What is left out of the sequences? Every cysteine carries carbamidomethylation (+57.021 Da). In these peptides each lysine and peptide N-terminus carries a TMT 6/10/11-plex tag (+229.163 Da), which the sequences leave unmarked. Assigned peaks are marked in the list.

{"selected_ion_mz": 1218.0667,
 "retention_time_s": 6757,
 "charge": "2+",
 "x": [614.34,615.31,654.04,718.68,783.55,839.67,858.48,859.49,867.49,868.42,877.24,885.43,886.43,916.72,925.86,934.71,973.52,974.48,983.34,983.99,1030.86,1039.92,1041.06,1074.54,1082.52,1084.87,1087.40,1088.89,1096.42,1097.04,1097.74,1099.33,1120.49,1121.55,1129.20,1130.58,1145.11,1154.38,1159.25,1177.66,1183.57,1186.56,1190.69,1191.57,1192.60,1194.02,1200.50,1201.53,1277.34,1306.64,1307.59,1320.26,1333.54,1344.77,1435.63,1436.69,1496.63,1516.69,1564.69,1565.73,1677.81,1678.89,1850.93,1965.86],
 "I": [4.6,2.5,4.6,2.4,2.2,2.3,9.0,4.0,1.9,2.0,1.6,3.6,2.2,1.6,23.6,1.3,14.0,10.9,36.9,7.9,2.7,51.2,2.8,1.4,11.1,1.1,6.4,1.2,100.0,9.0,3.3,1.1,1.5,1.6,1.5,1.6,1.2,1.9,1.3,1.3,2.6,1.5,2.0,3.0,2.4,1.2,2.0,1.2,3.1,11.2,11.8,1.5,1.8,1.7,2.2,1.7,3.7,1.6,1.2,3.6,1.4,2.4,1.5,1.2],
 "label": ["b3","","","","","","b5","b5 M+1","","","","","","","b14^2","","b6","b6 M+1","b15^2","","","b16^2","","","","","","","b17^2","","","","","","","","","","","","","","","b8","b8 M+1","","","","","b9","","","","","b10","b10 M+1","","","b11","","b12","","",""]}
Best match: RIDEDDFADEELGDDLLPE
Match probability: 99%
Formula: C101[13C]4H160N23[15N]O42; Precursor error: -1.6 ppm; Cleavages seen: 12 of 18; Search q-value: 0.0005; Source protein: Intraflagellar transport protein 88 homolog (IFT88, Q13099); Organism: Homo sapiens; Observed mass: 2434.119 Da; Order taken from the database: R1-D3, E4-D5, F7-A8, G13-D14, P18-E19

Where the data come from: Origin (species): Homo sapiens. Experimental condition: fraction: 2. Digestion protease: trypsin. Data were collected with CID fragmentation on Orbitrap Fusion Lumos. MS2 resolution: low (0.5 m/z tolerance).